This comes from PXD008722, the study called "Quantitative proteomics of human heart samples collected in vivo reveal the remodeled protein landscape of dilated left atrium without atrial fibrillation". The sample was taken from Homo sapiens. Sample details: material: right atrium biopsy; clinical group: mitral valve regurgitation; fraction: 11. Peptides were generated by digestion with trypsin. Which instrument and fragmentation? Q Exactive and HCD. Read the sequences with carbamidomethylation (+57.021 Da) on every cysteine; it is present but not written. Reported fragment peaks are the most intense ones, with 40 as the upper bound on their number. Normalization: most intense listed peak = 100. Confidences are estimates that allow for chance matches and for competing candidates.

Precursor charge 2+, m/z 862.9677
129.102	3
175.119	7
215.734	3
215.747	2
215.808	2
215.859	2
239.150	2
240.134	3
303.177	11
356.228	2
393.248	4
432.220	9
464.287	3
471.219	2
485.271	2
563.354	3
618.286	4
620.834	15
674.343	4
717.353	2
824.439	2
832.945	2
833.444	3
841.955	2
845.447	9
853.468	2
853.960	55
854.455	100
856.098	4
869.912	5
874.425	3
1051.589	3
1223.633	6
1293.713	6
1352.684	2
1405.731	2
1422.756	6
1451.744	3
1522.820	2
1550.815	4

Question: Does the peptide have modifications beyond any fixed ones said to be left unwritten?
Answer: Yes, the peptide has deamidation on Q11.

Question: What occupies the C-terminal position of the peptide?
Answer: Arginine, symbol R.

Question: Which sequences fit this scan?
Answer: QKVEPLRAELQ[Deamidated]EGAR
Est. probability: 0.98

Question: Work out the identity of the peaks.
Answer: precursor-NH3++ 854.455, precursor-H2O++ 853.960, y11++ 620.834, y3 303.177, y4 432.220, y1 175.119, b12 1422.756, y11-NH3 1223.633, b11 1293.713, y6 674.343, b14 1550.815, b9 1051.589, y13-NH3 1451.744, y8 874.425, b2-NH3 240.134, b3 356.228, b2-H2O 239.150, y12-NH3 1352.684, b12-NH3 1405.731, b4 485.271, a14 1522.820

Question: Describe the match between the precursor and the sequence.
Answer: The expected m/z is 862.9681, making the error -0.5 ppm.